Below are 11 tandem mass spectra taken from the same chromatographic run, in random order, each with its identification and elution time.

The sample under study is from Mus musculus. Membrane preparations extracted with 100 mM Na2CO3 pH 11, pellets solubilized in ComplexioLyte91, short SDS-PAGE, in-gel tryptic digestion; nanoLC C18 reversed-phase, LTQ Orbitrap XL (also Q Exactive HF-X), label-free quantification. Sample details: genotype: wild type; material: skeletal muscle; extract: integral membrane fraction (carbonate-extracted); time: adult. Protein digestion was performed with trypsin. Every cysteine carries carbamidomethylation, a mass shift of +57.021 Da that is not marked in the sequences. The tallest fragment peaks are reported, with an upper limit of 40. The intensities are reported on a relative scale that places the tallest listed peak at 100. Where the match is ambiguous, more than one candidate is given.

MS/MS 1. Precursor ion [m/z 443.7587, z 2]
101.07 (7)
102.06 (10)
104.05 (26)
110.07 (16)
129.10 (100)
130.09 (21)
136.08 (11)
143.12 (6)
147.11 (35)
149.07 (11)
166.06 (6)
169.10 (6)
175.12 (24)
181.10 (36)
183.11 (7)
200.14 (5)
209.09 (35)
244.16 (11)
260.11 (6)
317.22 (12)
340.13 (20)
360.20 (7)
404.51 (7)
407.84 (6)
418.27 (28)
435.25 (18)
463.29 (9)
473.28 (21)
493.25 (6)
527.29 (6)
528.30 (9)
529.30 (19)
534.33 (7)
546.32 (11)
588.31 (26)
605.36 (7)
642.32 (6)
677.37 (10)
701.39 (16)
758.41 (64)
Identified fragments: y1 +R = 175.12, y3 +AN = 360.20, y4 +L = 473.28, y5 +D = 588.31, y6 +I = 701.39, y7 +G = 758.41, b2-NH3 = 169.10, precursor-NH3 2+ = 435.25
Assignment: KGIDLANR (almost certain)
Elution time: 37.1 minutes

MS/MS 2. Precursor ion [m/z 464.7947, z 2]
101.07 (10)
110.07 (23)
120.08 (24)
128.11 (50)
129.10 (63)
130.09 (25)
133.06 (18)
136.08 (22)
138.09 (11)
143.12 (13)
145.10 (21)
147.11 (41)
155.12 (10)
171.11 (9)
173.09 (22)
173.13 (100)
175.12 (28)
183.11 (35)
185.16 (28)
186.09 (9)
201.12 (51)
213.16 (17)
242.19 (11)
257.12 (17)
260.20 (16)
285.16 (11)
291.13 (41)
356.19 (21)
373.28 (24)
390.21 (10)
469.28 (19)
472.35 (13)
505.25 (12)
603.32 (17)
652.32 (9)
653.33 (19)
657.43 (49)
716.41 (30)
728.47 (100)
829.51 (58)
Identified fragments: y1 +K = 147.11, y2 +L = 260.20, y3 +L = 373.28, y4 +V = 472.35, y6 +GQ = 657.43, y7 +A = 728.47, y8 +T = 829.51, b2 +VT = 201.12, y1-H2O = 129.10, y1-NH3 = 130.09, y2-H2O = 242.19, b2-H2O = 183.11, a2 = 173.13, int TA-CO = 145.10, int TA = 173.09, int VL-CO = 185.16, int GQ = 186.09, int VL = 213.16, int AGQ = 257.12, int GQV = 285.16, int AGQV = 356.19, immonium Q = 101.07
Assignment: VTAGQVLLK (almost certain)
Elution time: 62.4 minutes

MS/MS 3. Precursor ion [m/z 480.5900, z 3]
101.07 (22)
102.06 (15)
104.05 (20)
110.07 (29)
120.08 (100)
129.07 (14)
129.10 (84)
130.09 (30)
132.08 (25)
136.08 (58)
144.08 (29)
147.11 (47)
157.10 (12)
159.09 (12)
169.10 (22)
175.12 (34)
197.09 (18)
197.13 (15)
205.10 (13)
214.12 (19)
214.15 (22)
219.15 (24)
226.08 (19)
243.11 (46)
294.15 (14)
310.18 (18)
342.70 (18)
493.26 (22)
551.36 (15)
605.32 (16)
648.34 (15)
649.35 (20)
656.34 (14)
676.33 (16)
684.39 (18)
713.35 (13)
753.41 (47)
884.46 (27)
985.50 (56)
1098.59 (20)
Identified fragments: y1 +K = 147.11, y2 +Y = 310.18, y4 +KL = 551.36, y6 +SD = 753.41, y7 +M = 884.46, y8 +T = 985.50, y8 2+ = 493.26, y9 +I = 1098.59, b2 +VN = 214.12, y1-H2O = 129.10, y1-NH3 = 130.09, b2-NH3 = 197.09, int NQ = 243.11, immonium Q = 101.07, immonium M = 104.05, immonium Y = 136.08
Assignment: VNQITMSDKLYK (almost certain)
Elution time: 66.5 minutes

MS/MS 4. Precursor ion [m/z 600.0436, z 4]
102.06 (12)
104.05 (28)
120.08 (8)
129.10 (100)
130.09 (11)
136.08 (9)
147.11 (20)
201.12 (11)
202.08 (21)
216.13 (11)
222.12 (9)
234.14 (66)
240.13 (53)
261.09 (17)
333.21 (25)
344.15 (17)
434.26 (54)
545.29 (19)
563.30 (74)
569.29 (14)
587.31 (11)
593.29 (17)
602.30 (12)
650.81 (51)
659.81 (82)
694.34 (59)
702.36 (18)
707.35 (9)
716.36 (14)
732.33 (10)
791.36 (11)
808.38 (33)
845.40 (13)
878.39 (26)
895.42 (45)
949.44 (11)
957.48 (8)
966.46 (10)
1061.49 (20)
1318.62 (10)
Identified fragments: y1 +K = 147.11, y2 +S = 234.14, y3 +V = 333.21, y4 +T = 434.26, y5 +E = 563.30, y6 +M = 694.34, y7 +N = 808.38, y8 +S = 895.42, y9 +A = 966.46, b5 = 587.31, b10 2+ = 602.30, b11 +D = 1318.62, b11 2+ = 659.81, y1-H2O = 129.10, y1-NH3 = 130.09, y2-H2O = 216.13, y5-H2O = 545.29, y7-NH3 = 791.36, y8-NH3 = 878.39, y9-NH3 = 949.44, b2-H2O = 240.13, b5-H2O = 569.29, b10-H2O 2+ = 593.29, b11-H2O 2+ = 650.81, b12-H2O 2+ = 707.35, a1 = 102.06, int TV = 201.12, int SN = 202.08, int ME = 261.09, int IDD = 344.15, immonium M = 104.05
Assignment: EKSELKMEIDDLASNMETVSK (almost certain)
Elution time: 118.2 minutes

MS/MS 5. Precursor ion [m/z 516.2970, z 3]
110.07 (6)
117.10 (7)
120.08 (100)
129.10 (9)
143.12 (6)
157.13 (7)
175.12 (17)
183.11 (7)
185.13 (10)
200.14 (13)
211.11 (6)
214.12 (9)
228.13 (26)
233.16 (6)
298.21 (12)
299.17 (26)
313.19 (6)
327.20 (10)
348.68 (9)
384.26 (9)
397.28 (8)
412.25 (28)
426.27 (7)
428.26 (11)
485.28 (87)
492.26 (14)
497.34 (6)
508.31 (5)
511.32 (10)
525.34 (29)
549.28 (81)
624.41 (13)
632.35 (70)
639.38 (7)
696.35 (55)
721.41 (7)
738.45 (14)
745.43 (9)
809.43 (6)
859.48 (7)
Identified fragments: y1 +R = 175.12, y4 +GIM[+15.9949] = 492.26, y5 +G = 549.28, y6 +F = 696.35, y6 2+ = 348.68, y7 +I = 809.43, b2 +VQ = 228.13, b3 +A = 299.17, b4 +I = 412.25, b5 +L = 525.34, b6 +V = 624.41, b7 +N = 738.45, y4-CH4SO = 428.26, y5-CH4SO = 485.28, y6-CH4SO = 632.35, y8-CH4SO = 859.48, b2-NH3 = 211.11, b5-NH3 = 508.31, a2 = 200.14, a4 = 384.26, a5 = 497.34, int AI-CO = 157.13, int AI = 185.13, int VN = 214.12, int AIL = 298.21, int QAI = 313.19, int LVN = 327.20, int AILV = 397.28, int QAIL = 426.27, immonium F = 120.08
Assignment: VQAILVNIFGGIM[+15.9949]R (almost certain)
Elution time: 134.4 minutes

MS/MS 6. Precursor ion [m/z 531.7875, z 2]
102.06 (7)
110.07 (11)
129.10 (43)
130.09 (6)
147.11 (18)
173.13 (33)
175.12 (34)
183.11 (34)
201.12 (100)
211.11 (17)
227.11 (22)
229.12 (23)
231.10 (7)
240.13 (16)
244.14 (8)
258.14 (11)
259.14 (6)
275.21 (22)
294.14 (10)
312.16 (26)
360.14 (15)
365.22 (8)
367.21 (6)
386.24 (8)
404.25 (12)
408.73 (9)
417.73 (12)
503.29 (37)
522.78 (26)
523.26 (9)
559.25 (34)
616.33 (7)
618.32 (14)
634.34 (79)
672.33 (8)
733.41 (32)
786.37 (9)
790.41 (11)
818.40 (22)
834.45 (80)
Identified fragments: y1 +K = 147.11, y2 +K = 275.21, y3 +E = 404.25, y5 +TE = 634.34, y6 +V = 733.41, y6 2+ = 367.21, y7 +T = 834.45, y7 2+ = 417.73, b2 +EV = 229.12, y1-H2O = 129.10, y1-NH3 = 130.09, y3-H2O = 386.24, y4-H2O 2+ = 258.14, y5-H2O = 616.33, y7-H2O 2+ = 408.73, b2-H2O = 211.11, b3-H2O = 312.16, a1 = 102.06, a2 = 201.12, precursor-H2O 2+ = 522.78, int TE = 231.10, int TEE = 360.14
Assignment: EVTVTEEKK (almost certain)
Another precursor seems to contribute: SRAEDLNTR [z=2] - y1 = 175.12, b2 = 244.14, y4 = 503.29, b5 = 559.25, y5 = 618.32, b6 = 672.33, b7 = 786.37, y7 = 818.40
Elution time: 22.1 minutes

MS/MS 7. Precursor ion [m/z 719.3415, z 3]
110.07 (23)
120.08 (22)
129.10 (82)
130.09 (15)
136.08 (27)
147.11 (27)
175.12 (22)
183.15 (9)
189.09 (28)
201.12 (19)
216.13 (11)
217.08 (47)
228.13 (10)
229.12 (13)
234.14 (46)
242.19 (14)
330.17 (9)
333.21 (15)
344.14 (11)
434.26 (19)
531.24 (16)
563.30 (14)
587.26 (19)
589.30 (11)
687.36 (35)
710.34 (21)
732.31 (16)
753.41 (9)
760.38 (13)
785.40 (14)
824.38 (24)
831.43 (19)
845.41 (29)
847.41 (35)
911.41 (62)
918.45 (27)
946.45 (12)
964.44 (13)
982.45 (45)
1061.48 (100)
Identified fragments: y1 +K = 147.11, y2 +S = 234.14, y3 +V = 333.21, y4 +T = 434.26, y5 +E = 563.30, y6 +M[+15.9949] = 710.34, y7 +N = 824.38, y8 +S = 911.41, y9 +A = 982.45, b2 +SE = 217.08, b3 +L = 330.17, b5 +KM = 589.30, b7 +EI = 831.43, b8 +D = 946.45, b9 +D = 1061.48, b9 2+ = 531.24, y1-H2O = 129.10, y1-NH3 = 130.09, y2-H2O = 216.13, y7-CH4SO = 760.38, y8-CH4SO = 847.41, y9-CH4SO = 918.45, y9-H2O = 964.44, a2 = 189.09, int TV = 201.12, int ID = 229.12, int LK = 242.19, int IDD = 344.14
Assignment: SELKMEIDDLASNM[+15.9949]ETVSK (almost certain)
Elution time: 93.3 minutes

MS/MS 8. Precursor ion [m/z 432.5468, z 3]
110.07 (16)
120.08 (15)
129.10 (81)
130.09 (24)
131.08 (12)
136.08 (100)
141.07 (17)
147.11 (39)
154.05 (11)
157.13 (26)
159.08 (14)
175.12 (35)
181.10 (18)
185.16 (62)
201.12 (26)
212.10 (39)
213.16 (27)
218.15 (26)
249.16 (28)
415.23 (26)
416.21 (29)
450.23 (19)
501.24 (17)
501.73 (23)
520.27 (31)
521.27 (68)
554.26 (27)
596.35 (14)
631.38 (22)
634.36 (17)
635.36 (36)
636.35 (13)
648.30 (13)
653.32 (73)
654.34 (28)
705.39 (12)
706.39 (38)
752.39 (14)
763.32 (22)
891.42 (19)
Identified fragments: y1 +K = 147.11, y2 +A = 218.15, y5 +WDE = 648.30, y6 +D = 763.32, y7 +K = 891.42, y1-H2O = 129.10, y1-NH3 = 130.09, y2-NH3 = 201.12, y8-H2O 2+ = 501.24, y8-NH3 2+ = 501.73, a2 = 249.16, immonium Y = 136.08
Assignment: LYQKDWDEAK (almost certain)
Elution time: 48.7 minutes

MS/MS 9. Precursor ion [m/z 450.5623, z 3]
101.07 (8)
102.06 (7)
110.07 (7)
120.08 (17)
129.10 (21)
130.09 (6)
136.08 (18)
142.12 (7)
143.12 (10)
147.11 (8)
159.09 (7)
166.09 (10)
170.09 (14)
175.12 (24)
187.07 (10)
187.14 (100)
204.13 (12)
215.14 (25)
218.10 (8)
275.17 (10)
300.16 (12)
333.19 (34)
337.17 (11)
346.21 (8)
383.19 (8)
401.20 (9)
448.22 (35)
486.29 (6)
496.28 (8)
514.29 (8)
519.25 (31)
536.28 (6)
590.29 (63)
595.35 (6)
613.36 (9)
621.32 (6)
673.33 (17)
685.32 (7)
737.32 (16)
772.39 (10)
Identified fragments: y1 +R = 175.12, y3 +SA = 333.19, y4 +D = 448.22, y5 +A = 519.25, y6 +A = 590.29, y7 +M[+15.9949] = 737.32, b2 +TI = 215.14, b4 +EG = 401.20, b5 +I = 514.29, b6 +V = 613.36, y7-CH4SO = 673.33, y8-CH4SO = 772.39, b4-H2O = 383.19, b5-H2O = 496.28, b6-H2O = 595.35, a2 = 187.14, a5 = 486.29, int EG = 187.07, int IEG = 300.16, immonium E = 102.06
Assignment: TIEGIVM[+15.9949]AADSAR (almost certain)
Elution time: 89.2 minutes

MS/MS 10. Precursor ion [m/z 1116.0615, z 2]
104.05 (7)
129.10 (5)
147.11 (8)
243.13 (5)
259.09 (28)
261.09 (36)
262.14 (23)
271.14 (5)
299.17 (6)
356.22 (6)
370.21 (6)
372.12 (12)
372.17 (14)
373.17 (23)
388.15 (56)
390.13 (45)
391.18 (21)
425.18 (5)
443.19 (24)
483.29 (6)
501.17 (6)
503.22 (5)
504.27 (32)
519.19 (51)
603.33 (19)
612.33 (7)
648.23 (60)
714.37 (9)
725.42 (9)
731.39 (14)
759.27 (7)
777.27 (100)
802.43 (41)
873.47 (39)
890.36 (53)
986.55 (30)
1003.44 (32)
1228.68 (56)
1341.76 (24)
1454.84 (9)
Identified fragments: y1 +K = 147.11, y2 +D = 262.14, y3 +E = 391.18, y4 +L = 504.27, y5 +V = 603.33, y6 +Q = 731.39, y7 +A = 802.43, y8 +A = 873.47, y9 +L = 986.55, y11 +LE = 1228.68, y12 +I = 1341.76, y13 +L = 1454.84, b3 +[-17.0265]-QFE = 388.15, b4 +M = 519.19, b5 +E = 648.23, b6 +E = 777.27, b7 +L = 890.36, b8 +I = 1003.44, y1-H2O = 129.10, y3-H2O = 373.17, y6-NH3 = 714.37, b6-H2O = 759.27, int EL = 243.13, int EM = 261.09, int AAQ = 271.14, int AQV = 299.17, int ELI = 356.22, int AAQV = 370.21, int EME-H2O = 372.12, int EEL = 372.17, int EME = 390.13, int MEEL = 503.22, immonium M = 104.05
Assignment: [-17.0265]-QFEMEELILELAAQVLEDK (almost certain)
Elution time: 155.1 minutes

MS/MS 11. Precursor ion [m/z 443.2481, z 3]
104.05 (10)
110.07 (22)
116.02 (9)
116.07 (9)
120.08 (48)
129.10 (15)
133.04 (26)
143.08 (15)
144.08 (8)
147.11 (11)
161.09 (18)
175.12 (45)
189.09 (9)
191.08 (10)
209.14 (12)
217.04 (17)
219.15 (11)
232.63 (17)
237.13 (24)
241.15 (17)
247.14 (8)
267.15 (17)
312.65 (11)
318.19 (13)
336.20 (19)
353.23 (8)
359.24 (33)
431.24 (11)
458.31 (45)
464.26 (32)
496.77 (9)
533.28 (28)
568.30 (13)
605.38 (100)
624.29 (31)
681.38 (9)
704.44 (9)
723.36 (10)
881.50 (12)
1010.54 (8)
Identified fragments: y1 +R = 175.12, y3 +AI = 359.24, y4 +V = 458.31, y5 +F = 605.38, y6 +V = 704.44, y8 2+ +QC = 496.77, b2 +HV = 237.13, b3 +V = 336.20, b4 +Q = 464.26, b4 2+ = 232.63, b5 +C = 624.29, b5 2+ = 312.65, b6 +V = 723.36, a2 = 209.14, int VF-CO = 219.15, int VF = 247.14, immonium H = 110.07, immonium F = 120.08, immonium C(cam) = 133.04
Assignment: HVVQCVFVAIR (almost certain)
Another precursor seems to contribute: TSMESLIHHFK [z=3] - y1 = 147.11, b2 = 189.09, y3 = 431.24, y4 = 568.30, y5 = 681.38, y7 = 881.50, y8 = 1010.54
Elution time: 81.1 minutes